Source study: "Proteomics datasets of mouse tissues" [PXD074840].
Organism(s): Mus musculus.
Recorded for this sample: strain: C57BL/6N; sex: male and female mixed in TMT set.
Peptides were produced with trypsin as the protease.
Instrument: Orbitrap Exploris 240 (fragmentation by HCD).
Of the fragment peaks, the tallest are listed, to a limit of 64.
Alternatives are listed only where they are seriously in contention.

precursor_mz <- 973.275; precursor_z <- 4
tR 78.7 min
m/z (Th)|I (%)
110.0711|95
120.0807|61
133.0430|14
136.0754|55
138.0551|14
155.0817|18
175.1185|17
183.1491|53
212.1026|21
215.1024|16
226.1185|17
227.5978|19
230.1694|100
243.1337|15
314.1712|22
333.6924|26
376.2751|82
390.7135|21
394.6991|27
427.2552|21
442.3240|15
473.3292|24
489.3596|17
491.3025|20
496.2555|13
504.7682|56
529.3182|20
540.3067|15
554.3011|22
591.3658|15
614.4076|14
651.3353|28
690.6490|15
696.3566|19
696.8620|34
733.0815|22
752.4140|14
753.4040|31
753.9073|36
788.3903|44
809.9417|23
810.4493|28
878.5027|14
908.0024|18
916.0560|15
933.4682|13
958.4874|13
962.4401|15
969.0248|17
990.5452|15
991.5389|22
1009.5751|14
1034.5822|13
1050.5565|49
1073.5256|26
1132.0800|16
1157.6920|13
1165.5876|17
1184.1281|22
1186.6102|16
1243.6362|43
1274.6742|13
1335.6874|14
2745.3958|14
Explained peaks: y1 at 376.2751 | y2 at 491.3025 | y3 at 651.3353 | y4 at 788.3903 | y4(2+) at 394.6991 | b2 at 442.3240 | b4 at 614.4076 | b7 at 990.5452 | b16(3+) at 733.0815 | prec-NH3(4+) at 969.0248 | imm(H) at 110.0711 | imm(F) at 120.0807 | imm(C(cam)) at 133.0430 | cleaved tag at 230.1694
Potential peptides:
1. [+229.1629]-VITAFNDGLNHLDSLK[+229.1629]GTFASLSELHC[+57.0215]DK[+229.1629]	90%
Chemical formula: C164[13C]12H280N41[15N]3O52S | Share of listed intensity explained: 33% | Cleavages seen: 8 of 28 | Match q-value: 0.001 | Stretches of unproven order: V1-I2, T3-A4, F5-D7, G8-K16, G17-L25